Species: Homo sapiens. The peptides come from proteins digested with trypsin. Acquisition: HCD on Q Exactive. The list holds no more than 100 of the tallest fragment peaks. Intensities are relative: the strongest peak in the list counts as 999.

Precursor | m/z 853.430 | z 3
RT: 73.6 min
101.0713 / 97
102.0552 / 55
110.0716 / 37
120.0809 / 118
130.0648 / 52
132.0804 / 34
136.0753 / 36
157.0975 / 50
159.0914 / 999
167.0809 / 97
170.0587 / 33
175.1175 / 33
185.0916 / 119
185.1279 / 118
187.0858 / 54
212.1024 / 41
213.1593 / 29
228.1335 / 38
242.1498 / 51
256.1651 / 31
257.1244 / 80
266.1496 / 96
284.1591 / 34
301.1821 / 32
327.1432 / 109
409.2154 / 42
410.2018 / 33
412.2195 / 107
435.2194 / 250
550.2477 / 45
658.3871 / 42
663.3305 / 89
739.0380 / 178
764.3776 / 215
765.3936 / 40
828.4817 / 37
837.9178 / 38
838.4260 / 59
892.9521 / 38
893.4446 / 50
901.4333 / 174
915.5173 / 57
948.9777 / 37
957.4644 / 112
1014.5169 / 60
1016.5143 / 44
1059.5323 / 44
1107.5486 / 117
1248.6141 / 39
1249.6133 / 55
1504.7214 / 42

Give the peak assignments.
185.1279: y1, 435.2194: y3, 550.2477: y4, 663.3305: y5, 764.3776: y6, 901.4333: y7, 1014.5169: y8, 1248.6141: y10, 1504.7214: y12, 837.9178: y14^2+, 1107.5486: y19^2+, 892.9521: y15-H2O^2+, 893.4446: y15-NH3^2+, 957.4644: y16-NH3^2+, 327.1432: b3-H2O, 157.0975: PS-CO internal, 167.0809: PS-H2O internal, 185.0916: PS internal, 228.1335: VQ internal, 242.1498: LQ internal, 257.1244: QQ internal, 266.1496: PSV-H2O internal, 284.1591: PSV internal, 412.2195: PSVQ internal, 101.0713: immonium Q, 110.0716: immonium H, 120.0809: immonium F, 136.0753: immonium Y, 159.0914: immonium W, 838.4260: y14^2+ isotope, 1249.6133: y10 isotope

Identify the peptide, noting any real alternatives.
1) ASWPSVQQGLQQSFLHTLDSYR(+10) (0.99)

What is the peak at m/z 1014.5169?
What appears at m/z 1014.5169 is y8, namely the last 8 residues (LHTLDSYR), charge 1+.